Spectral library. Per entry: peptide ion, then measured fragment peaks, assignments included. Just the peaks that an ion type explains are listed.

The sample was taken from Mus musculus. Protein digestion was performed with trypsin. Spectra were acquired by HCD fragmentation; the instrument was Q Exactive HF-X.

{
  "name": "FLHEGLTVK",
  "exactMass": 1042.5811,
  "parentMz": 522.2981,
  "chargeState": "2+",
  "mz_values": [783.435, 780.401, 646.378, 628.365, 527.261, 517.334, 448.763, 437.217, 398.219, 392.221, 383.213, 380.204, 347.227, 267.109, 261.160, 251.150, 246.181, 233.165, 147.113, 130.086, 129.102, 120.081, 110.072, 86.097, 84.081],
  "intensity_values": [0.215, 0.053, 0.216, 0.046, 0.053, 0.157, 0.144, 0.044, 0.136, 1.000, 0.041, 0.051, 0.065, 0.091, 0.074, 0.063, 0.116, 0.399, 0.382, 0.248, 0.343, 0.514, 0.336, 0.281, 0.193],
  "label": ["y7", "b7-H2O", "y6", "y6-H2O", "b4", "y5", "y8 2+", "LHEG internal", "b3", "y7 2+", "y7-H2O 2+", "b3-H2O", "y3", "HE internal", "b2", "LH internal", "y2", "a2", "y1", "y1-NH3", "y1-H2O", "immonium F", "immonium H", "immonium L/I", "immonium K-NH3"]
}
Confidence: confident, 99%